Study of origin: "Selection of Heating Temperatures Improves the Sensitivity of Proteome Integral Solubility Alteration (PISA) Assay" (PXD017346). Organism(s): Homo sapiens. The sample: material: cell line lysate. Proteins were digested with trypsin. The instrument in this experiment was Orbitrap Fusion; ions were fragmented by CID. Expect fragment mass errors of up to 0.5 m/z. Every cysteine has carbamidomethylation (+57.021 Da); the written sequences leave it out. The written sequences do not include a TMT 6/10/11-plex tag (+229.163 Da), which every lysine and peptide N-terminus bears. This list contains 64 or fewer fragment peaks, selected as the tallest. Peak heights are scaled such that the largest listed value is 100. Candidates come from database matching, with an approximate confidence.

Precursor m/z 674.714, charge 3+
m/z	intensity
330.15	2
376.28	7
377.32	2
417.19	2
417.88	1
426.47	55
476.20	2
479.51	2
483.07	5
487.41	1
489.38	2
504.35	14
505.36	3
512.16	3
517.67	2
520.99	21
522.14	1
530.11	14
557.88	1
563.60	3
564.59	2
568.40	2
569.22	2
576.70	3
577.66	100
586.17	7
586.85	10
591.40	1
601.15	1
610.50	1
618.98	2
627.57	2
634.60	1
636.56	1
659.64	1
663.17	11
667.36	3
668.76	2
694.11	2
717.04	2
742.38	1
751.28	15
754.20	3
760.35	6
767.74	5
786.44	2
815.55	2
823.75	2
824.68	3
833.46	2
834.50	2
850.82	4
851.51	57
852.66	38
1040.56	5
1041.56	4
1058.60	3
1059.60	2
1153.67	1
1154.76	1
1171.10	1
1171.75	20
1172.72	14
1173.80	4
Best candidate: QIDSINGTLPSYQK (0.99)
Chemical formula: C84[13C]8H150N20[15N]2O28
Calculated mass: 2021.1199 Da
Cleavages seen: 6 of 13
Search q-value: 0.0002
Source protein: Intersectin-2 (ITSN2, Q9NZM3)
Protein positions: 336-349
Residues the ladder does not order: Q1-I5, N6-T8, P10-S11
Fragment assignments: 376.28 y1, 504.35 y2, 667.36 y3, 851.51 y5, 426.47 y5++, 786.44 b5, 1058.60 b8, 530.11 b8++, 1171.75 b9, 1040.56 b8-H2O, 520.99 b8-H2O++, 577.66 b9-H2O++, 330.15 a1, 751.28 b12-H2O++ or b12-NH3++, 377.32 y1 iso1, 505.36 y2 iso1, 852.66 y5 iso1, 1059.60 b8 iso1, 1172.72 b9 iso1